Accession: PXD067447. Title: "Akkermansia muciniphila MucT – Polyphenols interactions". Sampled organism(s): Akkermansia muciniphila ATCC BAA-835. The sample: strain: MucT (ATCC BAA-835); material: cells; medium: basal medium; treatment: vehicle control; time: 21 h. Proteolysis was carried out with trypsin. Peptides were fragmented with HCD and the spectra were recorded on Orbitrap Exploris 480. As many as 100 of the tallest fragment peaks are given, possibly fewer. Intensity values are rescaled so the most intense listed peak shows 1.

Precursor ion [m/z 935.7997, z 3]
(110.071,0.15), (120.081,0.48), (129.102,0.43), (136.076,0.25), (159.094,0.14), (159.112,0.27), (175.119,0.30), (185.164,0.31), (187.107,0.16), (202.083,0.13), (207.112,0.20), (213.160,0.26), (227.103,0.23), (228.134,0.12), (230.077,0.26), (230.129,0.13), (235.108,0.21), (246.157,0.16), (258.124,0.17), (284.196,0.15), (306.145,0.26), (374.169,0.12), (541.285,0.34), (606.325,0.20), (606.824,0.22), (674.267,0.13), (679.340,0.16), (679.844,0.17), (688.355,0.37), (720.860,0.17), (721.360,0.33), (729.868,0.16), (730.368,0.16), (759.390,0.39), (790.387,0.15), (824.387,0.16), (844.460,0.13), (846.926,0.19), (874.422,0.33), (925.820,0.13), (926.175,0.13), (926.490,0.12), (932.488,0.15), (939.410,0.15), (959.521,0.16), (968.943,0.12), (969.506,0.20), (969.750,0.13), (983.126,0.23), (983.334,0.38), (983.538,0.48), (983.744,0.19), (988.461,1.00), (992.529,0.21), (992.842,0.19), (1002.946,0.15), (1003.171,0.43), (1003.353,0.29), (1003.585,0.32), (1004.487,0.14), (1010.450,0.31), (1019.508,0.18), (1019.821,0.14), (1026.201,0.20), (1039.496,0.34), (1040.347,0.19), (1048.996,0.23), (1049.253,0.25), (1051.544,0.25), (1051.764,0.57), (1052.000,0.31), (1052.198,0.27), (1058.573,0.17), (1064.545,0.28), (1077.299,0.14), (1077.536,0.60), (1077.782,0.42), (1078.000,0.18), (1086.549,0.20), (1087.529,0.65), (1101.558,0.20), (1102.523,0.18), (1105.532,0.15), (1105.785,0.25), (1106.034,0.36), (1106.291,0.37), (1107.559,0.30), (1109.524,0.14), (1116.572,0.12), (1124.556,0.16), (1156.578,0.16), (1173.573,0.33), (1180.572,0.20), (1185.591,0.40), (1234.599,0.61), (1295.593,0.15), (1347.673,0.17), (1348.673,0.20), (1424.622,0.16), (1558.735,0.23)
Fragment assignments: 175.119 -> y1, 541.285 -> y5, 688.355 -> y6, 759.390 -> y7, 874.422 -> y8, 988.461 -> y9, 1087.529 -> y10, 1234.599 -> y11, 1347.673 -> y12, 230.077 -> b2, 679.340 -> b13^2, 729.868 -> b14^2, 720.860 -> b14-18^2, 1124.556 -> b21-17^2, 202.083 -> a2, 284.196 -> int LLG, 306.145 -> int FGT, 374.169 -> int PEF, 110.071 -> imm H, 120.081 -> imm F, 679.844 -> b13^2 iso1, 730.368 -> b14^2 iso1, 1348.673 -> y12 iso1
Candidates:
1) NDPEFAKSLLGNATLFVNDAFGTAHR	very likely
Chemical formula: C125H189N35O39
Precursor mass error: -3.9 ppm
Share of listed intensity explained: 28%
From protein: Phosphoglycerate kinase (pgk, B2UKW8)
Protein positions: 126-151
Measured neutral mass: 2804.377 Da